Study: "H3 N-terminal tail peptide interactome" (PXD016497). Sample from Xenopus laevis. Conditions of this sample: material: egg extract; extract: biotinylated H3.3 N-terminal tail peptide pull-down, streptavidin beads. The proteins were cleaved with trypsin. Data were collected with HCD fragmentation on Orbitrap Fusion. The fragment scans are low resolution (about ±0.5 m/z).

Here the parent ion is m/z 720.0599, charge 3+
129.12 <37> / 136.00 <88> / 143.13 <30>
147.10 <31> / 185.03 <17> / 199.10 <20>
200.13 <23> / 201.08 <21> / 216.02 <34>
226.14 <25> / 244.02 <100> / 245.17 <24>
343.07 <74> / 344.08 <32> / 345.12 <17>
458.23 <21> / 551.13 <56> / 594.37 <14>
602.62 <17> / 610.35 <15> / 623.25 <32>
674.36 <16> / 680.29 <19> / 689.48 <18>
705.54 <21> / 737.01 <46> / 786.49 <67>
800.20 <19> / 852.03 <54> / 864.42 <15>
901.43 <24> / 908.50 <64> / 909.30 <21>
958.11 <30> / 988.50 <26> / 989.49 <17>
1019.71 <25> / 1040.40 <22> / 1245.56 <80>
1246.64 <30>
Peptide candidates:
#1 NEVLMVNIGSLSTGGRVNAVK (prob. 0.99)
Calculated mass: 2157.1576 Da | Precursor error: +0.1 ppm | Neutral mass: 2157.158 Da | Order not fixed by the main ion series: N1-E2, V6-N7, G9-S10, T13-V17, N18-V20
Annotation:
129.12 <37> y1-H2O / 136.00 <88> none / 143.13 <30> none
147.10 <31> y1 / 185.03 <17> none / 199.10 <20> none
200.13 <23> none / 201.08 <21> none / 216.02 <34> a2
226.14 <25> none / 244.02 <100> b2 / 245.17 <24> none
343.07 <74> b3 / 344.08 <32> none / 345.12 <17> none
458.23 <21> none / 551.13 <56> y11 2+ / 594.37 <14> none
602.62 <17> none / 610.35 <15> none / 623.25 <32> y13 2+
674.36 <16> none / 680.29 <19> y14 2+ or b13 2+ / 689.48 <18> none
705.54 <21> none / 737.01 <46> y15 2+ or b15 2+ / 786.49 <67> y16 2+
800.20 <19> b7 / 852.03 <54> y17 2+ / 864.42 <15> b17 2+
901.43 <24> y9 / 908.50 <64> y18 2+ / 909.30 <21> none
958.11 <30> y19 2+ / 988.50 <26> y10 / 989.49 <17> y10 isotope
1019.71 <25> none / 1040.40 <22> b10-NH3 / 1245.56 <80> y13
1246.64 <30> y13 isotope